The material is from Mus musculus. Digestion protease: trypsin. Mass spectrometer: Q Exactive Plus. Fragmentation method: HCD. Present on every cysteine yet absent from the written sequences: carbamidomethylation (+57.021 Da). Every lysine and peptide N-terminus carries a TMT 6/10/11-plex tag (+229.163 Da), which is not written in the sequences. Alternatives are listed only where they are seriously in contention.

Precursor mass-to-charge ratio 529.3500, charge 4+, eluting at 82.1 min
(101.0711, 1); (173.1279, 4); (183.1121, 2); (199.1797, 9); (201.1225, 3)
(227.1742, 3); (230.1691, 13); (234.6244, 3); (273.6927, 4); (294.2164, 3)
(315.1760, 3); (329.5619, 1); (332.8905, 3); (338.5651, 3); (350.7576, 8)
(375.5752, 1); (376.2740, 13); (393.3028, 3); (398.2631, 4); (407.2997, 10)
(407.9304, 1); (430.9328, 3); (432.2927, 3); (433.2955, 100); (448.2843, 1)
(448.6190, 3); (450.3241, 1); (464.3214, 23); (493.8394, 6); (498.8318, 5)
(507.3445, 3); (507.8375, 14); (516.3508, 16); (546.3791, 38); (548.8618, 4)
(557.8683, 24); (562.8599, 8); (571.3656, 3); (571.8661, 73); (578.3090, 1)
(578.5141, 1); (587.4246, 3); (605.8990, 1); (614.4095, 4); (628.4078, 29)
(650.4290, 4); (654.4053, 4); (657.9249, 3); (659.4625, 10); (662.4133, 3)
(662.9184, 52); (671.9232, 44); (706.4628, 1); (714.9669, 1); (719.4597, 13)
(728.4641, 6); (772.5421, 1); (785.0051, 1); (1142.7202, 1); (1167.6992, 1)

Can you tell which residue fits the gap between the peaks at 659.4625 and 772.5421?
The two peaks differ by 113.0796; this matches leucine or isoleucine (L/I), residue mass 113.0841.

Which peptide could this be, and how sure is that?
KLINSQISLLIGK (confident, 99%)

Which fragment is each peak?
101.0711	imm. Q
173.1279	int IS-CO
183.1121	int IS-H2O
199.1797	int LI-CO
201.1225	int IS
227.1742	int LI
230.1691	whole tag
273.6927	y3++
294.2164	b1++
350.7576	b2++
376.2740	y1
407.2997	b3++
433.2955	y2
464.3214	b4++
498.8318	b5-H2O++
507.8375	b5++
546.3791	y3
562.8599	b6-H2O++
571.8661	b6++
587.4246	b1
628.4078	b7++
659.4625	y4
662.9184	b8-H2O++
671.9232	b8++
719.4597	b9-H2O++
728.4641	b9++
772.5421	y5
785.0051	b10++
1142.7202	b6

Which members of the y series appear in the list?
y1, y2, y3, y4 and y5.

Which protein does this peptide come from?
Phosphatidylinositol 4,5-bisphosphate 3-kinase catalytic subunit delta isoform (Pik3cd, O35904), residues 111 to 123.

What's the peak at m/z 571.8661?
The peak at m/z 571.8661 is assigned to b6++, which represents the first 6 residues (KLINSQ), charge 2+.